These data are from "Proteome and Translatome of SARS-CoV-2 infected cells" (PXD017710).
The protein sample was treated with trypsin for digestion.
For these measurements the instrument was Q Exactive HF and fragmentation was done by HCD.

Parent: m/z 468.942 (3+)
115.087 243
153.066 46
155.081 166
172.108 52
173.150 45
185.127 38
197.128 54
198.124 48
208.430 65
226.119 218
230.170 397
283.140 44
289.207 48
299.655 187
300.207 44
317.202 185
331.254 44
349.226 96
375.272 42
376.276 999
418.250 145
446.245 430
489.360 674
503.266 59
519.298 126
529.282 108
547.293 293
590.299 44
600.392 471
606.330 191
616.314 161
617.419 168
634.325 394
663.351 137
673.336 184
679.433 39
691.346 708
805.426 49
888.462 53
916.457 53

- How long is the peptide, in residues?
  It has 9 residues.

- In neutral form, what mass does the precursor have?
  1403.804 Da, i.e. (m/z − 1.00728) × 3.

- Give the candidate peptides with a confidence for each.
  (+229.16)-SETSGPQIK(+229.16)
Chance of being right: 99%

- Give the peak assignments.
  376.276 [y1] | 489.360 [y2] | 617.419 [y3] | 317.202 [b1] | 446.245 [b2] | 547.293 [b3] | 634.325 [b4] | 691.346 [b5] | 916.457 [b7] | 600.392 [y3-NH3] | 349.226 [y4-NH3²⁺] | 529.282 [b3-H2O] | 616.314 [b4-H2O] | 673.336 [b5-H2O] | 289.207 [a1] | 418.250 [a2] | 519.298 [a3] | 606.330 [a4] | 663.351 [a5] | 888.462 [a7] | 155.081 [internal GP] | 198.124 [internal PQ-CO] | 226.119 [internal PQ] | 283.140 [internal GPQ] | 230.170 [intact tag]

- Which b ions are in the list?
  b1, b2, b3, b4, b5 and b7.